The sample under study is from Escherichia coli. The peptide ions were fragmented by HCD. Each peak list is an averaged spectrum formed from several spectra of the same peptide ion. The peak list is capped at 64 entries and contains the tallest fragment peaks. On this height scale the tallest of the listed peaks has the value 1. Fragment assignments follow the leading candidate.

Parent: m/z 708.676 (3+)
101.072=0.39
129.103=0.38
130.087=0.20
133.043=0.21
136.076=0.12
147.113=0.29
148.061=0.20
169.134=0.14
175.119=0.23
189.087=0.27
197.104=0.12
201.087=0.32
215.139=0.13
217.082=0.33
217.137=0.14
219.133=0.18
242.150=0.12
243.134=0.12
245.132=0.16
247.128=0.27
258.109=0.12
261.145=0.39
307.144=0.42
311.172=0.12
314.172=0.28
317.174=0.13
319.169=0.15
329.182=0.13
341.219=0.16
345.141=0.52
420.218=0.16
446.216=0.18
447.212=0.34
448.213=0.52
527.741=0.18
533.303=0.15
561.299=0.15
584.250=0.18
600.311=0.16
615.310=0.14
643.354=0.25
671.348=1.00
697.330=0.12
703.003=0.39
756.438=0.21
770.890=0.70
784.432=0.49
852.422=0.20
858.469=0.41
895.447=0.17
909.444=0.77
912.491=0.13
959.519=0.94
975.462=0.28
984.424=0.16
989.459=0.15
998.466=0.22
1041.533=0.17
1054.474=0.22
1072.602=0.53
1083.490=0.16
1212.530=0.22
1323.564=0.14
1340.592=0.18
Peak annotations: [(101.072, "imm(Q)"), (129.103, "y1-H2O+"), (130.087, "y1-NH3+"), (133.043, "imm(C(cam))"), (147.113, "y1+"), (197.104, "b2-NH3+"), (307.144, "y2+"), (584.250, "y4+"), (600.311, "b6+"), (643.354, "a7+"), (671.348, "b7+"), (703.003, "precursor-NH3+++"), (756.438, "a8+"), (770.890, "b14++"), (784.432, "b8+"), (852.422, "b15++"), (909.444, "b16++"), (912.491, "b9+"), (984.424, "y7+"), (989.459, "b17++"), (1041.533, "b10+"), (1083.490, "y8+"), (1212.530, "y9+"), (1323.564, "y10-NH3+"), (1340.592, "y10+")]
Call: GRGEISAIQEVERDYNC(cam)K
P(correct): 0.99
Share of listed intensity explained: 45%; Backbone bonds with an ion: 10 of 17; Organism: Escherichia coli; Residues the ladder does not order: G1-S6, E12-D14